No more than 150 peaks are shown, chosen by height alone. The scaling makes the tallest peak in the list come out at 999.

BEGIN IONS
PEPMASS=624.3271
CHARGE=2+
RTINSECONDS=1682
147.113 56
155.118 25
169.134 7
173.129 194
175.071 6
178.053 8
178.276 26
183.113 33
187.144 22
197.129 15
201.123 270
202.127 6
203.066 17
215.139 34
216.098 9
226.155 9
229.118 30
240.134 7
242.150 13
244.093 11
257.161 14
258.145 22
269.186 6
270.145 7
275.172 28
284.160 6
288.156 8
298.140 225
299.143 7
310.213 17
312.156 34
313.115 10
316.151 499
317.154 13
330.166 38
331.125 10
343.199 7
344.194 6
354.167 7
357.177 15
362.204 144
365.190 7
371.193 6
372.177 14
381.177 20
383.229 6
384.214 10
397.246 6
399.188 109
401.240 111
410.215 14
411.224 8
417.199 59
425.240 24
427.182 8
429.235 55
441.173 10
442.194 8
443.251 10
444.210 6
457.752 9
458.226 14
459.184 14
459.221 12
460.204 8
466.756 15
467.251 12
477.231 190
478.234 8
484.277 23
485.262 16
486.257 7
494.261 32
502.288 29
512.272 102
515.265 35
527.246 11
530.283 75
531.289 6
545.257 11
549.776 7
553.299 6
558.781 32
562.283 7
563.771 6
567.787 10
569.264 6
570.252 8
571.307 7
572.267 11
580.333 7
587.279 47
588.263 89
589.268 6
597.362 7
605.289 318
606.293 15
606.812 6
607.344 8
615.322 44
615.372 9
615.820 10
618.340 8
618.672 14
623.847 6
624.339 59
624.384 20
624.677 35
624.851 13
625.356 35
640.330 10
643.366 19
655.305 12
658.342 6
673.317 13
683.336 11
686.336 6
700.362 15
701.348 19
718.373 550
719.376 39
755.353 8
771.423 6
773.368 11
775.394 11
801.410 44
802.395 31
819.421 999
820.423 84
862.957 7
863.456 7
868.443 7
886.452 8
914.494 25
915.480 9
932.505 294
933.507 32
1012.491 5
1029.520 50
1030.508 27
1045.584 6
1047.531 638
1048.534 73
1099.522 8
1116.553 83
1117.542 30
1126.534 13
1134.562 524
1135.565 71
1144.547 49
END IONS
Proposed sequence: LSDLTLQDSQK - 0.99
Formula: C52H90N14O21 | Monoisotopic mass: 1246.6405 Da | Matched intensity: 88% | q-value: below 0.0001 | Protein: Pleckstrin homology domain-containing family G member 1 (PLEKHG1, Q9ULL1) | Position in protein: 1237-1247 | Protein's organism: Homo sapiens | Measured neutral mass: 1246.640 Da | Order not shown by the fragments: none
Interpreted peaks: y1 at 147.113, a2 at 173.129, SD-CO internal at 175.071, b2-H2O at 183.113, LT-CO internal at 187.144, LT-H2O internal at 197.129, b2 at 201.123, b2 isotope at 202.127, SD internal at 203.066, LT internal at 215.139, SQ internal at 216.098, DL internal at 229.118, LQ internal at 242.150, QD internal at 244.093, y2-H2O at 257.161, y2-NH3 at 258.145, y2 at 275.172, a3 at 288.156, b3-H2O at 298.140, b3-H2O isotope at 299.143, DLT-H2O internal at 312.156, QDS-H2O internal at 313.115, b3 at 316.151, b3 isotope at 317.154, DLT internal at 330.166, QDS internal at 331.125, TLQ internal at 343.199, y3-H2O at 344.194, LQD internal at 357.177, y3 at 362.204, a4 at 401.240, y7++ at 410.215, b4-H2O at 411.224, SDLT internal at 417.199, b4 at 429.235, DLTL internal at 443.251, LQDS internal at 444.210, y8-H2O++ at 457.752, TLQD internal at 458.226, QDSQ internal at 459.184, y4-H2O at 459.221, y4-NH3 at 460.204, y8++ at 466.756, y4 at 477.231, y4 isotope at 478.234, a5 at 502.288, b5-H2O at 512.272, y9-H2O++ at 515.265, b5 at 530.283, b5 isotope at 531.289, y10-H2O++ at 558.781, y10++ at 567.787, y5-H2O at 587.279, y5-NH3 at 588.263, y5-NH3 isotope at 589.268, y5 at 605.289, y5 isotope at 606.293, precursor-H2O++ at 615.322, a6 at 615.372, precursor-H2O++ isotope at 615.820, b6 at 643.366, y6-H2O at 700.362, y6-NH3 at 701.348, y6 at 718.373, y6 isotope at 719.376, b7 at 771.423, y7-H2O at 801.410, y7-NH3 at 802.395, y7 at 819.421, y7 isotope at 820.423, b8-H2O at 868.443, b8 at 886.452, y8-H2O at 914.494, y8-NH3 at 915.480, y8 at 932.505, y8 isotope at 933.507, y9-H2O at 1029.520, y9-NH3 at 1030.508, y9 at 1047.531, y9 isotope at 1048.534, y10-H2O at 1116.553, y10-NH3 at 1117.542, y10 at 1134.562, y10 isotope at 1135.565

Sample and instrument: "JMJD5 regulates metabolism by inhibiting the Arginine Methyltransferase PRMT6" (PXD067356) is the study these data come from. Species listed for the study: Homo sapiens and Mus musculus. PAC digest on HILIC beads (KingFisher) with trypsin; nanoLC on 25 cm Aurora C18 column, 70 min gradient; Orbitrap Fusion Lumos, DIA mode (45 windows). The protease used was trypsin. Acquisition details: instrument Orbitrap Fusion Lumos, fragmentation HCD.